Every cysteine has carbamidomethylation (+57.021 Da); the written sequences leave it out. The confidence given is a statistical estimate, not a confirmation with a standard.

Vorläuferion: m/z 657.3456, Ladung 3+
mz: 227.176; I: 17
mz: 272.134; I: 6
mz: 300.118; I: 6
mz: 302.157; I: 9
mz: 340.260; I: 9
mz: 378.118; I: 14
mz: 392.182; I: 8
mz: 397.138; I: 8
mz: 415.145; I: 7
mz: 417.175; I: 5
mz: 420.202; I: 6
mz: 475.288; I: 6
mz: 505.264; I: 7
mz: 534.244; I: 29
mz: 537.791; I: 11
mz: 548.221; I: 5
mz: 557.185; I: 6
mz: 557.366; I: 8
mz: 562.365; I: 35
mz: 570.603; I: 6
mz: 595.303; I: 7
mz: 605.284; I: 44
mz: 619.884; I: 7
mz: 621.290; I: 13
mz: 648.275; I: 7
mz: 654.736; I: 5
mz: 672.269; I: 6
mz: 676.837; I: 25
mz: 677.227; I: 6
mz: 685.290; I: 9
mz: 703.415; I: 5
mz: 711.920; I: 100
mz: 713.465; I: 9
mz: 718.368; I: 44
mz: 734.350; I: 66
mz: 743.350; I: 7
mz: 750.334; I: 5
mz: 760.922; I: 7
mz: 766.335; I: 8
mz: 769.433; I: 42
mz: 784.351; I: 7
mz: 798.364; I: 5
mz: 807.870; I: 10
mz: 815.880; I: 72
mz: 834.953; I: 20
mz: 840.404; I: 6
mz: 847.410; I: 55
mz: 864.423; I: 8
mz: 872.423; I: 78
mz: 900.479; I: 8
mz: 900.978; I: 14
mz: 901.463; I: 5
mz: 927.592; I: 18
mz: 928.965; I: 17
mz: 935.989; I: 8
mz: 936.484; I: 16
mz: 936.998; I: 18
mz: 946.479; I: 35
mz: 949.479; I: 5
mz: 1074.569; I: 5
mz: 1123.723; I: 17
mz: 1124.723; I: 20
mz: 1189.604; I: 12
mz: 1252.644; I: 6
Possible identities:
- LLLYDYDKVELANMNR [high]
Error: +8.7 ppm | Matched intensity: 52% | Precursor neutral mass: 1969.015 Da | Order taken from the database: M14-R16
Fragment assignments: 872.423 is y14(2+), 815.880 is y13(2+), 734.350 is y12(2+), 847.410 is y7, 605.284 is y5, 718.368 is y6, 946.479 is y8, 534.244 is y4, 676.837 is y11(2+), 227.176 is b2, 928.965 is y15(2+), 1189.604 is y10, 537.791 is y9(2+), 340.260 is b3, 392.182 is LYD internal, 505.264 is LLYD internal, 595.303 is y10(2+), 272.134 is y2-NH3, 1252.644 is b10, 557.185 is YDYD internal, 420.202 is y3, 1074.569 is y9

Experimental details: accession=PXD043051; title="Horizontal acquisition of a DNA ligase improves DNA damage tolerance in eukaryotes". The origin of the sample is Adineta vaga. Sample conditions: material: whole animal soluble protein extract. Proteolysis: trypsin. Instrument = timsTOF Pro.